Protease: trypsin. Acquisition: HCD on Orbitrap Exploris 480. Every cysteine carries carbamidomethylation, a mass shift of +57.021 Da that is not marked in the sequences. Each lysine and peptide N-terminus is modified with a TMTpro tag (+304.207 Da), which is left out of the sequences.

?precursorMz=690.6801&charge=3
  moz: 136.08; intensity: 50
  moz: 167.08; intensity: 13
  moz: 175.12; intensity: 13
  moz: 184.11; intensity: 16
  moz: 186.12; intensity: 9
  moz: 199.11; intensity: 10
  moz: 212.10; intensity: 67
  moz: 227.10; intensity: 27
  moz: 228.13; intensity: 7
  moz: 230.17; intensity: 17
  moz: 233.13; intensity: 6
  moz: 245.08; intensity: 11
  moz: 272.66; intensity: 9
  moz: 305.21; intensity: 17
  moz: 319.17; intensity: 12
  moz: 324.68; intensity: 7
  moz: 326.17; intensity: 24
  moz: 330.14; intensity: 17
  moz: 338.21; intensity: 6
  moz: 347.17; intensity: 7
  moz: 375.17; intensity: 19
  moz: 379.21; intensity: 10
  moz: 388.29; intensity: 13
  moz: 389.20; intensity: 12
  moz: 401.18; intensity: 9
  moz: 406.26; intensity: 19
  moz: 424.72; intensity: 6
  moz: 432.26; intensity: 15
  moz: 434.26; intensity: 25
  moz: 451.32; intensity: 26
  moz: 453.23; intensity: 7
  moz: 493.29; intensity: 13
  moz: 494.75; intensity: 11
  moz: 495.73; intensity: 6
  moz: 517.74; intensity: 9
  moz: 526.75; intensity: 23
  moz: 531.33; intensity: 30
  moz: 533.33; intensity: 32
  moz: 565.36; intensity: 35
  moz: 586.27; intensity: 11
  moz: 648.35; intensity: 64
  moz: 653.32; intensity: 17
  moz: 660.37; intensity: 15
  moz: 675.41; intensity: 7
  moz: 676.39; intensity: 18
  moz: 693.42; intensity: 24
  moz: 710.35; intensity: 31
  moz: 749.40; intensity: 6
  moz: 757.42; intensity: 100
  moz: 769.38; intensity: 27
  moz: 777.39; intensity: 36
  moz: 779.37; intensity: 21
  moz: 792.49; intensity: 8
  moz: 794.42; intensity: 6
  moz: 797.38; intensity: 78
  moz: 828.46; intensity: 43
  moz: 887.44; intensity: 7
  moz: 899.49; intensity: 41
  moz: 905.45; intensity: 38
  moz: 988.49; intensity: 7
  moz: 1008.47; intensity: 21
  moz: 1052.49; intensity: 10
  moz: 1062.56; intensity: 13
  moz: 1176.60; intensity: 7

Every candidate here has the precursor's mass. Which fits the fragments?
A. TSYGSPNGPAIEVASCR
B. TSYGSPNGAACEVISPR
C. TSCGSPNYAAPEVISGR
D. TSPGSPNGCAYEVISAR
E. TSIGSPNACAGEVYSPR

Candidate C, TSCGSPNYAAPEVISGR.

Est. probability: 99%
Fragment ions: y1 175.12 | y3 319.17 | y4 432.26 | y5 531.33 | y6 660.37 | y7 757.42 | y7²⁺ 379.21 | y8 828.46 | y9 899.49 | y10 1062.56 | y11 1176.60 | b1 406.26 | b2 493.29 | b3 653.32 | b4 710.35 | b5 797.38 | b7 1008.47 | b5-H2O 779.37 | a5 769.38 | int. PN-CO 184.11 | int. PE-CO 199.11 | int. PN 212.10 | int. PE 227.10 | int. PEV 326.17 | int. PNY 375.17 | Imm-Y 136.08 | cleaved tag 305.21
Apparently also in the isolation window: EVDEQM[Oxidation]LNVQNK (3+), giving y1 451.32 | b2 533.33 | y2 565.36 | b3 648.35 | y3 693.42 | b4 777.39 | y4 792.49 | b5 905.45 | b6 1052.49